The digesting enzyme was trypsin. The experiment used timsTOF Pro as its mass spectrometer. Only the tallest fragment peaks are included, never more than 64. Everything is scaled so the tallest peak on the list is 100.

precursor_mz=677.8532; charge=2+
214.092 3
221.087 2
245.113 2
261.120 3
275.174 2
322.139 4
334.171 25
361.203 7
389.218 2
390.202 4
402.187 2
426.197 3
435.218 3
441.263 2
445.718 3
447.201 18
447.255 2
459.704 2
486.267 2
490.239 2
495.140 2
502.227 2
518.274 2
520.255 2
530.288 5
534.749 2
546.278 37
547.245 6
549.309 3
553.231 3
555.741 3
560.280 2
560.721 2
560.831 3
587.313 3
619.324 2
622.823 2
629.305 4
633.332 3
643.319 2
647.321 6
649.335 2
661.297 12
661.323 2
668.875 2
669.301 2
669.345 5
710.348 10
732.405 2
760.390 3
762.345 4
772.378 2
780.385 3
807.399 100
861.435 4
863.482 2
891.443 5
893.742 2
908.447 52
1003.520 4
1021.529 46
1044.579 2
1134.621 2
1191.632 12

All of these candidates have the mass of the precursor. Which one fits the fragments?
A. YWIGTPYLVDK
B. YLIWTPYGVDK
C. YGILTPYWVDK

Answer C: YGILTPYWVDK.

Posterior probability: 0.99
Fragment ions: y3 361.203 | y5 710.348 | y6 807.399 | y7 908.447 | y8 1021.529 | y9 1134.621 | y10 1191.632 | b2 221.087 | b3 334.171 | b4 447.255 | y2-NH3 245.113 | y7-H2O++ 445.718 | y8-H2O 1003.520 | y10-H2O++ 587.313 | b5-H2O 530.288 | precursor-NH3++ 669.345 | internal PY 261.120 | internal PYW 447.201 | internal PYWVD 661.297